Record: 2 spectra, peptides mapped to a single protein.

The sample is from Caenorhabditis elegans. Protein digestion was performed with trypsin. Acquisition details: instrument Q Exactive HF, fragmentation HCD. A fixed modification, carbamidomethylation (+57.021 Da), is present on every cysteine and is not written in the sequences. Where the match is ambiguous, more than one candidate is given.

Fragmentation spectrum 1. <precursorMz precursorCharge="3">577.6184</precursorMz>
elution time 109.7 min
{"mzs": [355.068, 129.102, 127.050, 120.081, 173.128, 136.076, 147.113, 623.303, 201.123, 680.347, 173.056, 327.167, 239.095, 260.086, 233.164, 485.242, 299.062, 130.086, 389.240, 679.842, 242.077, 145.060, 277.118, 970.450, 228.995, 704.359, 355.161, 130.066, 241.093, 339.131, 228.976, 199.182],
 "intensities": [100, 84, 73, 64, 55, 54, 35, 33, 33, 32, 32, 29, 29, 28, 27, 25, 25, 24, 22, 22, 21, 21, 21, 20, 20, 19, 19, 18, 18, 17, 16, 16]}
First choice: GDSLIFEHQWELEK (firm)
Interpreted peaks:
120.081 imm F
129.102 y1-H2O+
130.066 y2-NH3++
130.086 y1-NH3+
145.060 a2+
147.113 y1+
173.056 b2+
242.077 b3-H2O+
260.086 b3+
355.161 b4-H2O+
389.240 y3+
485.242 y7++
623.303 y9++
679.842 y10++
680.347 y10++ isotope
704.359 y5+

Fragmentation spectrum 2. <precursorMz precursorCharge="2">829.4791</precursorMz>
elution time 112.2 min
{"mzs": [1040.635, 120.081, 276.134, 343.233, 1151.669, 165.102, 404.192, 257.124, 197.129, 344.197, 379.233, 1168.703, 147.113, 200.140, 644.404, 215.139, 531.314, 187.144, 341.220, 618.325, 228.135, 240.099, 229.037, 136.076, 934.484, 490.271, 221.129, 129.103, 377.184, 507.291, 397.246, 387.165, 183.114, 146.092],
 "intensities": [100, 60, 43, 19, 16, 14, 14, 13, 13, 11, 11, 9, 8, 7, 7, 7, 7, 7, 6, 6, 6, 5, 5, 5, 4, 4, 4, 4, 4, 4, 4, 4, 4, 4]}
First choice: LTFQQPSLVISTPVK (firm)
Interpreted peaks:
120.081 imm F
129.103 y1-H2O+
147.113 y1+
187.144 a2+
197.129 b2-H2O+
215.139 b2+
257.124 int QQ
276.134 int FQ
343.233 y3+
344.197 b3-H2O+
377.184 int TFQ
397.246 int PSLV
404.192 int FQQ
490.271 b4+
531.314 y5+
618.325 b5+
644.404 y6+
1040.635 y10+
1151.669 y11-NH3+
1168.703 y11+

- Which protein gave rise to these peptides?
  Kinesin-like protein unc-104 (unc-104, P23678).